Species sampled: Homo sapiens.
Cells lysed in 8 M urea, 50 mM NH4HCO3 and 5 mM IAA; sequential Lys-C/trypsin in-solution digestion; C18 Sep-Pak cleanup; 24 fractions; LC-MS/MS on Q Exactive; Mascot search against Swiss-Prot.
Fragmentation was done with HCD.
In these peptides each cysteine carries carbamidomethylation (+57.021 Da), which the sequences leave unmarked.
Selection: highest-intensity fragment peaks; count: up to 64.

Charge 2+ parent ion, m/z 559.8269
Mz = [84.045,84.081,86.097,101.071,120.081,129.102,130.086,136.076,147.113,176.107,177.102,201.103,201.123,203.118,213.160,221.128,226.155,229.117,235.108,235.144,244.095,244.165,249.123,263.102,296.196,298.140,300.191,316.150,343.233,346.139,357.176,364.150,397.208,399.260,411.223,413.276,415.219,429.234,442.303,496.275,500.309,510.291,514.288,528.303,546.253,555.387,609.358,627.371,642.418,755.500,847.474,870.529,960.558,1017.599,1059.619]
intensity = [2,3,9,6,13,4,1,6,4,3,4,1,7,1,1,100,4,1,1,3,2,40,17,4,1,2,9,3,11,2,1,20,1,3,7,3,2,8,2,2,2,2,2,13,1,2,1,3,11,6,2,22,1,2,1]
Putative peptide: TFDISLVVPK - 0.99
PTMs: none
Formula: C53H87N11O15
Calculated mass: 1117.6383 Da
Bonds covered: 9 of 9
Observed mass: 1117.639 Da
Residues whose order the peaks leave open: none
Marked peaks:
- 84.081: imm. K-NH3
- 86.097: imm. L/I
- 120.081: imm. F
- 129.102: y1-H2O+
- 130.086: y1-NH3+
- 147.113: y1+
- 201.123: internal IS
- 213.160: internal LV
- 221.128: a2+
- 226.155: y2-H2O+
- 229.117: internal DI
- 235.108: internal FD-CO
- 244.165: y2+
- 249.123: b2+
- 263.102: internal FD
- 296.196: internal VVP
- 298.140: internal DIS-H2O
- 300.191: internal SLV
- 316.150: internal DIS
- 343.233: y3+
- 346.139: b3-H2O+
- 364.150: b3+
- 399.260: internal SLVV
- 413.276: internal ISLV
- 429.234: internal DISL
- 442.303: y4+
- 546.253: b5-H2O+
- 555.387: y5+
- 642.418: y6+
- 755.500: y7+
- 870.529: y8+
- 1017.599: y9+